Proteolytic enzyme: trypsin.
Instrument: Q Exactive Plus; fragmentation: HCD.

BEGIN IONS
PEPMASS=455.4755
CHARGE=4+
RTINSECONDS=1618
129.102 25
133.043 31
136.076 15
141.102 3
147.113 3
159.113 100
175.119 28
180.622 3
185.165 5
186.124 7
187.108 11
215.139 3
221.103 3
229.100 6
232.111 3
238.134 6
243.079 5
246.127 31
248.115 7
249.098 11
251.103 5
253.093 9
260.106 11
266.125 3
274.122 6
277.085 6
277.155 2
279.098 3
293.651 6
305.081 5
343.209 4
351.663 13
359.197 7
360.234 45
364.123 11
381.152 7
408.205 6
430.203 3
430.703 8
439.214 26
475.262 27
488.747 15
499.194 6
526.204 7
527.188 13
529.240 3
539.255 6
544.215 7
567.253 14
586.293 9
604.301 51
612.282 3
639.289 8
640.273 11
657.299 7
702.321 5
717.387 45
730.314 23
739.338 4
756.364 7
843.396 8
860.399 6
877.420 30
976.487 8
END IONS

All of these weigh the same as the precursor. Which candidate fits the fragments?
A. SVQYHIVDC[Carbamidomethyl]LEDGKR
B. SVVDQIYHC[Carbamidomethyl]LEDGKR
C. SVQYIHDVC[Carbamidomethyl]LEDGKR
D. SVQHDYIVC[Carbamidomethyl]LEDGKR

Answer: D
The b and y ions that match come to 11 for A, 11 for B, 14 for C and 16 for D.

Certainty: 0.99
Assigned peaks: 133.043 immonium C(cam) | 136.076 immonium Y | 159.113 a2 | 175.119 y1 | 180.622 y3++ | 186.124 internal GK | 187.108 b2 | 232.111 internal VC[Carbamidomethyl]-CO | 238.134 y4++ | 246.127 internal C[Carbamidomethyl]L-CO | 251.103 internal DY-CO | 253.093 internal HD | 260.106 internal VC[Carbamidomethyl] | 266.125 internal QH | 274.122 internal C[Carbamidomethyl]L | 277.155 internal YI | 279.098 internal DY | 293.651 y5-H2O++ | 343.209 y3-NH3 | 359.197 y6++ | 360.234 y3 | 381.152 internal QHD | 430.203 y7-H2O++ | 430.703 y7-NH3++ | 439.214 y7++ | 475.262 y4 | 488.747 y8++ | 529.240 internal HDYI | 539.255 a5 | 544.215 internal QHDY | 567.253 b5 | 586.293 y5-H2O | 604.301 y5 | 702.321 a6 | 717.387 y6 | 730.314 b6 | 843.396 b7 | 860.399 y7-NH3 | 877.420 y7 | 976.487 y8